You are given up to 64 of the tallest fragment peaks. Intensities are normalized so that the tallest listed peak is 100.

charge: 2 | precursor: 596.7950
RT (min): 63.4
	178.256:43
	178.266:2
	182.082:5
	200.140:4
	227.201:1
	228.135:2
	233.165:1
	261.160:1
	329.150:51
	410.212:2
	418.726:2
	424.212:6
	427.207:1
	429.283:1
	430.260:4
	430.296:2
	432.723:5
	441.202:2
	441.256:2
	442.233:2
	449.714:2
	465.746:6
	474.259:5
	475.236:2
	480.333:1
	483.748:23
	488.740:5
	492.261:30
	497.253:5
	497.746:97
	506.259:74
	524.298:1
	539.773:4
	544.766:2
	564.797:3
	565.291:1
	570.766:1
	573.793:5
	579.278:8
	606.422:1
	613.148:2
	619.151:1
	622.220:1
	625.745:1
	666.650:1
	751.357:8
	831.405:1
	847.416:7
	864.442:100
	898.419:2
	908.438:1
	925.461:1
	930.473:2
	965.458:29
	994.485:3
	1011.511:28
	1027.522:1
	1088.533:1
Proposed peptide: NLGRM[+15.9949]YLFY
Match confidence: firm, 99%
PTMs: oxidation on M5
Elemental formula: C56H81N13O14S
Monoisotopic mass: 1191.5747 Da
Explained intensity: 72%
Backbone bonds with an ion: 7 of 8
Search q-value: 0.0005
Species: Homo sapiens
Neutral mass: 1191.575 Da
Stretches of unproven order: M5-Y6
Annotated peaks:
| m/z | ion |
|---|---|
| 182.082 | y(1) |
| 329.150 | y(2) |
| 442.233 | y(3) |
| 908.438 | y(6) |
| 965.458 | y(7) |
| 539.773 | y(8)++ |
| 228.135 | b(2) |
| 441.256 | b(4) |
| 751.357 | b(6) |
| 864.442 | b(7) |
| 432.723 | b(7)++ |
| 1011.511 | b(8) |
| 506.259 | b(8)++ |
| 524.298 | b(5)-CH4SO |
| 847.416 | b(7)-NH3 |
| 424.212 | b(7)-NH3++ |
| 994.485 | b(8)-NH3 |
| 497.253 | b(8)-H2O++ |
| 497.746 | b(8)-NH3++ |
| 200.140 | a(2) |
| 564.797 | precursor-CH4SO++ |
| 233.165 | internal LF-CO |
| 261.160 | internal LF |

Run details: The specimen is from Homo sapiens. Sample details: material: brain tumor tissue; clinical group: medulloblastoma; extract: HLA class I immunoprecipitation (W6/32). Was there a digestion step? No, the peptides were measured without protease treatment. Note that the data were acquired on Orbitrap Fusion Lumos with CID fragmentation.